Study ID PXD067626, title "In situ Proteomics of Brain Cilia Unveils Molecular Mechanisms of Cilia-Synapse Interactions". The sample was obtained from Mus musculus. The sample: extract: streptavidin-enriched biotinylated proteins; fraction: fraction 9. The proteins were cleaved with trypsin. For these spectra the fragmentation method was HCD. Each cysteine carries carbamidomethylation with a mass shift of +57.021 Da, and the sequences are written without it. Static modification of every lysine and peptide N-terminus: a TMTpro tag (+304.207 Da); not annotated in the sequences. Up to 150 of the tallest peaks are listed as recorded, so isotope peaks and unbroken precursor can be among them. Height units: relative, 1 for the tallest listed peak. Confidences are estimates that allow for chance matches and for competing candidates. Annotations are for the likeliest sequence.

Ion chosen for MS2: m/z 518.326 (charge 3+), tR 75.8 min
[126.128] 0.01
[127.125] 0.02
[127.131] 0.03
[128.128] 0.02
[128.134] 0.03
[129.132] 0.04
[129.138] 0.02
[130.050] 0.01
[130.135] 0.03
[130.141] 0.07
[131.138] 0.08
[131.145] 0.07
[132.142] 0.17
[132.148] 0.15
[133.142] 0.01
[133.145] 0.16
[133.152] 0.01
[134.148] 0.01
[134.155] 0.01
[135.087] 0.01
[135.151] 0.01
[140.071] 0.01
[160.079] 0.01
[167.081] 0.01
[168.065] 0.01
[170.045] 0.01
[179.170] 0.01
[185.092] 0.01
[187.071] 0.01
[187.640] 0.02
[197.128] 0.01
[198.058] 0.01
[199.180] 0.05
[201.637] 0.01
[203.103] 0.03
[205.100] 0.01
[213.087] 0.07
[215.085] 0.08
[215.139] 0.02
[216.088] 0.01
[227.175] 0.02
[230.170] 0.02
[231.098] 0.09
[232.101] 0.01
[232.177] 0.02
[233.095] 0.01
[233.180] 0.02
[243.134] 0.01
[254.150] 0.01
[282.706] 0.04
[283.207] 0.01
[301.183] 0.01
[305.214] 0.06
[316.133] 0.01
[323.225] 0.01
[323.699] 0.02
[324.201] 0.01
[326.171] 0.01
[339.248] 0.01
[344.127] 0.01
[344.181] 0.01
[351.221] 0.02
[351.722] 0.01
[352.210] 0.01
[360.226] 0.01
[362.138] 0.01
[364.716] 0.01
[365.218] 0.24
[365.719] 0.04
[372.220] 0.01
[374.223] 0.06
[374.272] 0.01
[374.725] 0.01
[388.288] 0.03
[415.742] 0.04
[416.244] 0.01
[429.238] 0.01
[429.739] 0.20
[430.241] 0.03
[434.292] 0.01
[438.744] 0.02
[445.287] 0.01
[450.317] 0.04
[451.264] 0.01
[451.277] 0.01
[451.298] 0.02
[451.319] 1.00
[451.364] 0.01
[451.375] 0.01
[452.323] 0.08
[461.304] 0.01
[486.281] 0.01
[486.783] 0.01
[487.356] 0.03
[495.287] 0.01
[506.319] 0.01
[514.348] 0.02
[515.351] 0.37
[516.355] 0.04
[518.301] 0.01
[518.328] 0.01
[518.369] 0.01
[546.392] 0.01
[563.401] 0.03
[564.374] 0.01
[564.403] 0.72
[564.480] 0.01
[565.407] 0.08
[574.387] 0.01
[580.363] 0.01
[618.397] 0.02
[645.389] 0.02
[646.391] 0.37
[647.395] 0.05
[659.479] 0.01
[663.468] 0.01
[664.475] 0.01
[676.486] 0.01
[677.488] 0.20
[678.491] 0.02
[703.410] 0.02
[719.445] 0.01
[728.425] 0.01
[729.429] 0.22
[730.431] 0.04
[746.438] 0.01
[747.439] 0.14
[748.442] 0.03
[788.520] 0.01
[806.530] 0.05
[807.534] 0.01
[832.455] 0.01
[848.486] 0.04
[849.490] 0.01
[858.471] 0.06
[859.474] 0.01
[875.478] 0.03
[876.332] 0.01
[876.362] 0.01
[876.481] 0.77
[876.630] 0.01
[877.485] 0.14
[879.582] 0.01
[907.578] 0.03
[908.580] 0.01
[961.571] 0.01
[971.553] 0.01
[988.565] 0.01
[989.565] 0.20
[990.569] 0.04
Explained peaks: y1 = 451.319, b5 = 876.481, y2 = 564.403, b2 = 515.351, b3 = 646.391, b4-H2O = 729.429, y3 = 677.488, b6 = 989.565, reporter = 132.142, reporter = 133.145, reporter = 132.148, b5 isotope = 877.485, b4 = 747.439, internal TE = 231.098, reporter = 131.138, y2 isotope = 565.407, internal MT-H2O = 215.085, y1 isotope = 452.323, reporter = 130.141, reporter = 131.145, internal TE-H2O = 213.087, b5-H2O = 858.471, cleaved tag = 305.214, y4 = 806.530, b3 isotope = 647.395, internal LL-CO = 199.180, y2++ = 282.706, b6 isotope = 990.569, a5 = 848.486, b2 isotope = 516.355, b4-H2O isotope = 730.431, reporter = 129.132, reporter = 130.135, a2 = 487.356, internal TE-CO = 203.103, reporter = 128.134, b4 isotope = 748.442, y5 = 907.578, reporter = 127.131, a3 = 618.397, y3 isotope = 678.491, internal EL-CO = 215.139, reporter = 128.128, reporter = 129.138, reporter = 127.125, internal LL = 227.175, y4-H2O = 788.520, internal TEL = 344.181, a6 = 961.571, b5-H2O isotope = 859.474, internal EL = 243.134, b6-H2O = 971.553, internal MTE-H2O = 344.127, y1-NH3 = 434.292, p+++ = 518.328, y4 isotope = 807.534, internal MTE = 362.138, a4 = 719.445, a5 isotope = 849.490, y2-H2O = 546.392, internal MT = 233.095, y3++ = 339.248, reporter = 135.151, y5 isotope = 908.580, reporter = 134.148, y3-H2O = 659.479, reporter = 133.152, y2++ isotope = 283.207, y5-H2O++ = 445.287, internal MT-CO = 205.100, internal MT-H2O isotope = 216.088, internal TEL-H2O = 326.171, a1 = 374.272, internal TE isotope = 232.101, reporter = 133.142, reporter = 134.155, reporter = 126.128
Peptide call: PLMTELLK
Chance of being right: 0.99
Formula: C59[13C]14H127N11[15N]4O18S; Precursor neutral mass: 1551.956 Da; Residues whose order the peaks leave open: P1-L2